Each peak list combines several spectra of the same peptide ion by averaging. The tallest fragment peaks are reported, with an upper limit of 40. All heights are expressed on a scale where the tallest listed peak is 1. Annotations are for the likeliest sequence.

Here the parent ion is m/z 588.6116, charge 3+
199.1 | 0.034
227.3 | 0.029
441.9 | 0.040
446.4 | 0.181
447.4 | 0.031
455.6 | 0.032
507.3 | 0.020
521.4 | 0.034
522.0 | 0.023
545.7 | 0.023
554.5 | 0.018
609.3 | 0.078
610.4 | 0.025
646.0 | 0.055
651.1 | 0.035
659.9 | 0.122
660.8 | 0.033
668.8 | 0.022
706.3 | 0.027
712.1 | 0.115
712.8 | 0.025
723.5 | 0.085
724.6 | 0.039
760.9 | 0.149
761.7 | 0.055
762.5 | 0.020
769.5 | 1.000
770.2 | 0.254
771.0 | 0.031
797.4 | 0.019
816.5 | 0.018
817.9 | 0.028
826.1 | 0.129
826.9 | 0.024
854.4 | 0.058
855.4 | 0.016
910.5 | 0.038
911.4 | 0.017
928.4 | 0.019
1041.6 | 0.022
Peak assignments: 446.4 -> y4, 609.3 -> y5 +Y, 723.5 -> y6 +N, 854.4 -> y7 +M, 712.1 -> y12++, 769.5 -> y13++ +D, 826.1 -> y14++ +L, 227.3 -> b2 +LL, 797.4 -> b7, 910.5 -> b8 +L, 1041.6 -> b9 +M, 521.4 -> b9++, 659.9 -> b11++ +NY, 706.3 -> y6-NH3, 447.4 -> y4 isotope, 610.4 -> y5 isotope, 724.6 -> y6 isotope, 855.4 -> y7 isotope, 911.4 -> b8 isotope
Sequences that fit:
  LLDSC(cam)HALMNYGVDR | 99%
Calculated monoisotopic mass: 1762.8131 Da | Backbone bonds with an ion: 8 of 14 | Protein match: Uncharacterized protein YcgB (ycgB, P29013) | Residues: 172-186 | Residues whose order the peaks leave open: S4-A7, G12-R15

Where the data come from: Species sampled: Escherichia coli. Note that fragmentation was by CID. MS2 resolution: low (0.5 m/z tolerance).